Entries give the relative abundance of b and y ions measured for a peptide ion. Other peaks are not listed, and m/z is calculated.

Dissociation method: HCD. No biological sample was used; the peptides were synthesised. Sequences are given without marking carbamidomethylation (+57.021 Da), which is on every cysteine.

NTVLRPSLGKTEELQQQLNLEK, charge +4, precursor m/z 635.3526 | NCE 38
```text
147.113 (90) y1,
216.098 (61) b2,
276.155 (57) y2,
315.166 (15) b3,
389.239 (51) y3,
503.282 (83) y4,
556.309 (13) b15+++,
584.352 (29) b5,
616.366 (100) y5,
704.387 (12) y18+++,
713.388 (22) b13++,
744.425 (48) y6,
769.930 (13) b14++,
872.484 (54) y7,
938.542 (20) b9,
1000.542 (30) y8,
1112.618 (13) y19++,
1113.626 (15) y9,
1242.669 (9) y10
```

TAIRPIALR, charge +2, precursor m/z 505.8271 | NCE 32
```text
173.092 (26) b2,
175.119 (100) y1,
285.192 (7) y5++,
286.176 (5) b3,
288.203 (5) y2,
359.240 (7) y3,
362.229 (3) b7++,
363.243 (6) y6++,
419.785 (5) y7++,
442.277 (22) b4,
455.303 (7) y8++,
472.324 (4) y4,
569.377 (99) y5,
652.414 (12) b6,
723.451 (42) b7,
725.478 (2) y6,
836.535 (35) b8
```

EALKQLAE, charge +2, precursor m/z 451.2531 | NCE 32
```text
148.060 (100) y1,
201.087 (21) b2,
219.098 (41) y2,
314.171 (3) b3,
460.240 (3) y4,
570.325 (13) b5,
588.335 (17) y5,
683.409 (10) b6,
701.419 (9) y6,
754.446 (3) b7,
772.456 (2) y7
```

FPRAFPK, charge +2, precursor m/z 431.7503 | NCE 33
```text
147.113 (20) y1,
236.637 (2) b4++,
244.166 (34) y2,
245.128 (2) b2,
310.171 (4) b5++,
358.216 (17) y6++,
391.234 (1) y3,
401.230 (7) b3,
462.271 (1) y4,
472.267 (34) b4,
618.372 (5) y5,
619.335 (100) b5,
715.425 (24) y6
```

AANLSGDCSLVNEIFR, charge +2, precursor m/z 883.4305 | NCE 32
```text
143.081 (18) b2,
175.119 (12) y1,
257.124 (94) b3,
322.187 (20) y2,
370.208 (13) b4,
435.271 (17) y3,
457.241 (8) b5,
564.314 (11) y4,
629.289 (3) b7,
678.357 (42) y5,
755.372 (1) y13++,
777.425 (33) y6,
890.509 (17) y7,
977.541 (26) y8,
1137.572 (39) y9,
1252.599 (19) y10,
1309.620 (77) y11,
1396.653 (100) y12,
1509.737 (11) y13,
1623.780 (1) y14
```

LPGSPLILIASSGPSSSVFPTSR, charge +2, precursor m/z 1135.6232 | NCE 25
```text
175.119 (5) y1,
211.144 (5) b2,
262.151 (3) y2,
355.198 (23) b4,
363.199 (2) y3,
452.250 (9) b5,
460.251 (81) y4,
565.334 (31) b6,
607.320 (34) y5,
678.419 (58) b7,
706.388 (5) y6,
791.503 (53) b8,
793.420 (13) y7,
880.452 (5) y8,
904.587 (49) b9,
958.528 (19) y19++,
975.624 (33) b10,
1002.044 (2) y20++,
1030.555 (3) y21++,
1062.656 (11) b11,
1064.537 (39) y10,
1079.081 (31) y22++,
1121.559 (68) y11,
1149.688 (11) b12,
1206.709 (13) b13,
1208.591 (40) y12,
1295.623 (84) y13,
1366.660 (100) y14,
1390.794 (2) b15,
1477.826 (3) b16,
1479.744 (55) y15,
1592.828 (56) y16,
1663.927 (7) b18,
1705.912 (13) y17,
1810.995 (19) b19,
1818.996 (2) y18,
1916.049 (14) y19
```

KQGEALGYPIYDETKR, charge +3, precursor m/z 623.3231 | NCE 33
```text
175.119 (28) y1,
257.161 (4) b2,
303.214 (4) y2,
314.182 (4) b3,
324.669 (3) y5++,
342.687 (3) b7++,
404.262 (12) y3,
406.201 (14) y6++,
424.219 (4) b8++,
443.225 (3) b4,
462.743 (5) y7++,
472.745 (4) b9++,
511.269 (64) y8++,
514.262 (11) b5,
533.304 (31) y4,
592.801 (3) y9++,
621.312 (1) y10++,
627.346 (8) b6,
648.331 (36) y5,
684.367 (55) b7,
811.394 (100) y6,
847.431 (51) b8,
924.479 (24) y7,
1021.531 (45) y8,
1057.568 (4) b10,
1241.616 (3) y10
```

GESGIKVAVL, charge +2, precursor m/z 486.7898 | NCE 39
```text
132.102 (100) y1,
187.071 (72) b2,
231.170 (30) y2,
274.103 (10) b3,
302.207 (2) y3,
331.125 (16) b4,
444.209 (21) b5,
458.279 (2) y9++,
529.371 (19) y5,
572.304 (9) b6,
671.372 (29) b7,
699.476 (2) y7,
742.409 (40) b8,
786.508 (3) y8,
841.478 (5) b9
```

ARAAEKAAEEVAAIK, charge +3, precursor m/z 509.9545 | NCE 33
```text
147.113 (100) y1,
228.146 (10) b2,
260.197 (31) y2,
299.183 (4) b3,
314.182 (10) b6++,
331.234 (22) y3,
349.701 (100) b7++,
370.220 (27) b4,
385.219 (37) b8++,
402.271 (26) y4,
415.735 (2) y8++,
449.741 (11) b9++,
499.262 (65) b5,
501.340 (18) y5,
514.262 (22) b10++,
515.301 (3) y10++,
563.796 (18) b11++,
599.315 (22) b12++,
627.357 (31) b6,
630.382 (21) y6,
634.833 (17) b13++,
650.859 (2) y13++,
691.375 (2) b14++,
698.394 (10) b7,
759.425 (22) y7,
769.432 (7) b8,
830.462 (25) y8,
898.474 (2) b9,
901.499 (11) y9,
1027.517 (2) b10,
1268.659 (2) b13
```